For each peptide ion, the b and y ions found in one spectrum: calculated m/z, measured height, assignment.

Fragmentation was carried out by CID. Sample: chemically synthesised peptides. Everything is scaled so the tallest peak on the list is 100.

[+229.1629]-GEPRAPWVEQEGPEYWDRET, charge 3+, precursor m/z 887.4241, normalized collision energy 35
287.1917 3 b1
335.1977 4 b4^2
370.7163 2 b5^2
405.2092 16 y3
416.2343 25 b2
419.2426 3 b6^2
512.2823 11 b7^2
513.2870 2 b3
520.2361 3 y4
548.2407 7 y8^2
561.8165 7 b8^2
626.3378 20 b9^2
641.2728 1 y10^2
669.3881 3 b4
690.3671 16 b10^2
706.3155 8 y5
740.4252 14 b5
754.8884 38 b11^2
769.8234 3 y12^2
783.3991 15 b12^2
819.3575 2 y13^2
831.9255 3 b13^2
837.4780 2 b6
869.3788 16 y6
896.4468 16 b14^2
960.9236 3 y15^2
977.9785 12 b15^2
996.4421 1 y16^2
998.4214 4 y7
1023.5573 5 b7
1071.0181 5 b16^2
1095.4741 15 y8
1123.0190 100 y18^2
1128.5316 57 b17^2
1152.4956 38 y9
1206.5822 1 b18^2
1251.6683 15 b9
1281.5382 7 y10
1379.7269 2 b10
1409.5968 6 y11
1508.7695 3 b11
1538.6394 4 y12
1565.7910 2 b12
1637.7078 2 y13
1920.8398 2 y15

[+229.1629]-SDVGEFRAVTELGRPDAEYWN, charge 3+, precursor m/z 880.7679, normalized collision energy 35
432.2292 41 b2
510.7692 15 b7^2
531.2976 5 b3
546.2878 5 b8^2
588.3190 10 b4
595.8220 5 b9^2
646.3458 2 b10^2
682.2831 2 y5
710.8671 37 b11^2
717.3616 100 b5
767.4092 12 b12^2
775.3677 29 y13^2
795.9199 7 b13^2
864.4301 10 b6
894.3629 5 y7
962.4710 81 y16^2
980.0103 44 b16^2
1015.5289 2 b17^2
1050.4640 7 y8
1055.5031 5 y18^2
1080.0502 7 b18^2
1091.5682 2 b8
1105.0372 41 y19^2
1107.4854 5 y9
1161.5818 12 b19^2
1162.5508 7 y20^2
1220.5695 10 y10
1254.6215 2 b20^2

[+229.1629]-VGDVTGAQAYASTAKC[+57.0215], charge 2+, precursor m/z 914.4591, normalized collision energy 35
307.1435 5 y2
329.2386 3 b1
378.1806 5 y3
386.2601 8 b2
479.2282 11 y4
500.2318 3 y9^2
501.2870 49 b3
566.2603 19 y5
600.3555 14 b4
614.7850 5 y12^2
637.2974 11 y6
664.3192 8 y13^2
701.4031 30 b5
721.8326 8 y14^2
758.4246 30 b6
800.3607 27 y7
825.4385 100 b15^2
829.4617 38 b7
871.3978 46 y8
957.5203 30 b8
999.4564 5 y9
1028.5574 41 b9
1070.4935 5 y10
1127.5150 11 y11
1191.6207 27 b10
1228.5626 11 y12
1262.6578 35 b11
1327.6311 32 y13
1349.6898 14 b12
1450.7375 8 b13
1499.6794 8 y15
1521.7747 11 b14
1649.8696 3 b15